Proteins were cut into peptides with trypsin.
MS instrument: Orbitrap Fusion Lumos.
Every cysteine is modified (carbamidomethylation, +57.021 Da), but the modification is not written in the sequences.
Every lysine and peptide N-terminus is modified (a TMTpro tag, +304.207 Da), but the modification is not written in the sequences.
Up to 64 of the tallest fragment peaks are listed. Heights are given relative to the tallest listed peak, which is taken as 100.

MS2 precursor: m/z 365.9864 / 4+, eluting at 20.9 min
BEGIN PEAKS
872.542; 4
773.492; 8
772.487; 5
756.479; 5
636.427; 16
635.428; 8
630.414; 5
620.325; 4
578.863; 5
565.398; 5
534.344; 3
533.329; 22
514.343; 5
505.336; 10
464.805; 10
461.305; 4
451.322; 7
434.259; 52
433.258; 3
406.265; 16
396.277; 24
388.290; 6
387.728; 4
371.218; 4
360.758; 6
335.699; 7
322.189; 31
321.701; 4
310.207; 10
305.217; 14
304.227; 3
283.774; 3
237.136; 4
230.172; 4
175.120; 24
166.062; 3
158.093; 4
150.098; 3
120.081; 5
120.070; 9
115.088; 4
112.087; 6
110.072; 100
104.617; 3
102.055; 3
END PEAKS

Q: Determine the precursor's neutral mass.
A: Take the m/z, subtract 1.00728, multiply what remains by 4, and you get 1459.916 Da.

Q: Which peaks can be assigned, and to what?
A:
mz,ion
175.120,y1+ +R
360.758,y3++ +LK
396.277,y4++ +A
464.805,y5++ +H
310.207,y5+++
514.343,y6++ +V
434.259,b1+ +E
533.329,b2+ +V
335.699,b3++ +H
371.218,b4++ +A
158.093,y1-NH3+
406.265,a1+
505.336,a2+
237.136,int. VH
322.189,int. HAL
102.055,imm. E
110.072,imm. H
112.087,imm. R-NH3
305.217,whole tag

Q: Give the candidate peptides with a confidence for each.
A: EVHALKR
How sure: 98%

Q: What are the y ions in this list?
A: y1, y3, y4, y5 and y6.

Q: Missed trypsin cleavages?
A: No cut occurred after K6, so the count is 1.